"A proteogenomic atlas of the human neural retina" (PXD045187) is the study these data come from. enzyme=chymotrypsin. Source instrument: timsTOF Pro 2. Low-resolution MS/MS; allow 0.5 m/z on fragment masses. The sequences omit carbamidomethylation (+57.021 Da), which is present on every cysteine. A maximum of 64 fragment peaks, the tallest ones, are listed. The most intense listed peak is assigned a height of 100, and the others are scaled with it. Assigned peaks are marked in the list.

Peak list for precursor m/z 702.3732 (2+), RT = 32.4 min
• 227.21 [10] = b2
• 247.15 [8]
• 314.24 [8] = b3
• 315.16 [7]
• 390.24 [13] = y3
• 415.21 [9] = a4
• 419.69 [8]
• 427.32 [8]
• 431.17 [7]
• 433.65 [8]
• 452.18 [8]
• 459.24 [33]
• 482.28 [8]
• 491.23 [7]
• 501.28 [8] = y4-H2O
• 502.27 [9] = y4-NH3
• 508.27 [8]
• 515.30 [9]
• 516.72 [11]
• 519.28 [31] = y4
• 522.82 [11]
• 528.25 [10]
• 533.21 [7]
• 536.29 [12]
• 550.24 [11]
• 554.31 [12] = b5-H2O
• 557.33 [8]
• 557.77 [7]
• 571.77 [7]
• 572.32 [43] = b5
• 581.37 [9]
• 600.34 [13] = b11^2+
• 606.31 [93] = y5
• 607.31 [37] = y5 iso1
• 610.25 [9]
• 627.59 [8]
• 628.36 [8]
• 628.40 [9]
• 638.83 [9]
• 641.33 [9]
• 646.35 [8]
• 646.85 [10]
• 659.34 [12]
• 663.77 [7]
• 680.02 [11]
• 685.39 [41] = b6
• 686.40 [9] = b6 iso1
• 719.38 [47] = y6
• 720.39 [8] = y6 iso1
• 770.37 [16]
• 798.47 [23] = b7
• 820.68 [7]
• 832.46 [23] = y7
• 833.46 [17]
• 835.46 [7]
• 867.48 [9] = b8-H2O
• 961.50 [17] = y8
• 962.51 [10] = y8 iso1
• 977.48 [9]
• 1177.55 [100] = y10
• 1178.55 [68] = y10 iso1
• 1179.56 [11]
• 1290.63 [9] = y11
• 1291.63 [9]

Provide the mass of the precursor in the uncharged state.
Taking the proton mass 1.00728 off the m/z and then multiplying by 2 gives 1402.732 Da.

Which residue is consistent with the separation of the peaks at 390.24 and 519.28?
Gap of 129.04 observed, consistent with residue mass 129.04 for glutamate (E).

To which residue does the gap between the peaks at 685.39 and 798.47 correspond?
Observed 113.08, residue mass 113.08, matched to leucine or isoleucine (L/I).

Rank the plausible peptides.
{"IISEELISEGKW": "99%"}

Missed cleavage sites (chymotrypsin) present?
The number of missed sites is 1: after L6.

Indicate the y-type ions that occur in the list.
y3, y4, y5, y6, y7, y8, y10 and y11.

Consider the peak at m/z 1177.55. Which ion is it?
m/z 1177.55 is identified as y10, representing the last 10 residues (SEELISEGKW), charge 1+.

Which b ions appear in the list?
b2, b3, b5, b6, b7 and b11.